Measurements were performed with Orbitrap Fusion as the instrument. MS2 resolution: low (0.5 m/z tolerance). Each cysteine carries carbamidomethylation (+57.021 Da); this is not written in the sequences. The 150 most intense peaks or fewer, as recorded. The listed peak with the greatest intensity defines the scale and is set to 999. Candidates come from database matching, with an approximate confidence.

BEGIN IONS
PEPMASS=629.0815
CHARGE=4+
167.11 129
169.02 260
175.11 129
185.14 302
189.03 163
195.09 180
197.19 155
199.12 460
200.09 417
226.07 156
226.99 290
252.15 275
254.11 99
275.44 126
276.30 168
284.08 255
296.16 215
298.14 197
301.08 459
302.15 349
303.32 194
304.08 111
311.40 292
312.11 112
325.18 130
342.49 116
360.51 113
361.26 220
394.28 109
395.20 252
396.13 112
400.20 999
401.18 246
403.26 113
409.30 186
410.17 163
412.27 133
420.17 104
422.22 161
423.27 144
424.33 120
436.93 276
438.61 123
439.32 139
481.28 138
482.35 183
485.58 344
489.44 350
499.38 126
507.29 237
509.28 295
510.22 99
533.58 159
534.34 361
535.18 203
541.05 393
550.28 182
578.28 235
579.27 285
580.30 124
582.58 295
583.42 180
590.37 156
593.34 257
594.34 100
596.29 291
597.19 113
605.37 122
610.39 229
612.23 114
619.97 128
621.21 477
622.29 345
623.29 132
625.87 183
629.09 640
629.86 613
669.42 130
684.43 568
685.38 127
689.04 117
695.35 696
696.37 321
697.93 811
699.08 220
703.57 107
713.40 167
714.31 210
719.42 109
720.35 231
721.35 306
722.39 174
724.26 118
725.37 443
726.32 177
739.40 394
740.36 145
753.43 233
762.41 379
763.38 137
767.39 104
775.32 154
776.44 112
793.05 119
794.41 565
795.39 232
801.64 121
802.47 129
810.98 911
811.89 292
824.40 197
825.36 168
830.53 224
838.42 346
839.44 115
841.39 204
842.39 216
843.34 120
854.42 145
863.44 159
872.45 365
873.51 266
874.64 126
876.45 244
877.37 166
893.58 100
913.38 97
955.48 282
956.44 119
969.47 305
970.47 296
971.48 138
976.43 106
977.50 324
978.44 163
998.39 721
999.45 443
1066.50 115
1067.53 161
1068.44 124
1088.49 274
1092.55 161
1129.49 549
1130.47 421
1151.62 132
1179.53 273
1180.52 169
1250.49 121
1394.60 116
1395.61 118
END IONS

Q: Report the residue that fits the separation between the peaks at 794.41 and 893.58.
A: The gap amounts to 99.17; the matching residue is valine (V) at residue mass 99.07.

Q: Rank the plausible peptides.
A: YHVPVVVVPEGSASDTHEQAILR(+10.01)
Probability: 0.99

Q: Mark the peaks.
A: 185.14 = y1, 298.14 = y2, 482.35 = y4, 610.39 = y5, 739.40 = y6, 876.45 = y7, 977.50 = y8, 489.44 = y8^2+, 1092.55 = y9, 1179.53 = y10, 625.87 = y11^2+, 669.42 = y12^2+, 1394.60 = y13, 697.93 = y13^2+, 762.41 = y14^2+, 810.98 = y15^2+, 541.05 = y15^3+, 301.08 = b2, 400.20 = b3, 596.29 = b5, 695.35 = b6, 794.41 = b7, 893.58 = b8, 167.11 = y1-H2O, 394.28 = y3-NH3, 593.34 = y5-NH3, 578.28 = b5-H2O, 401.18 = b3 13C, 594.34 = y5-NH3 13C, 597.19 = b5 13C, 696.37 = b6 13C, 740.36 = y6 13C, 795.39 = b7 13C, 877.37 = y7 13C, 978.44 = y8 13C, 1180.52 = y10 13C, 1395.61 = y13 13C

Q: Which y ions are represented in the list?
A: y1, y2, y4, y5, y6, y7, y8, y9, y10, y11, y12, y13, y14 and y15.

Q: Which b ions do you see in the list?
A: b2, b3, b5, b6, b7 and b8.

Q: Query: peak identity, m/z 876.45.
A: Peak m/z 876.45 -> y7: the last 7 residues (HEQAILR), charge 1+.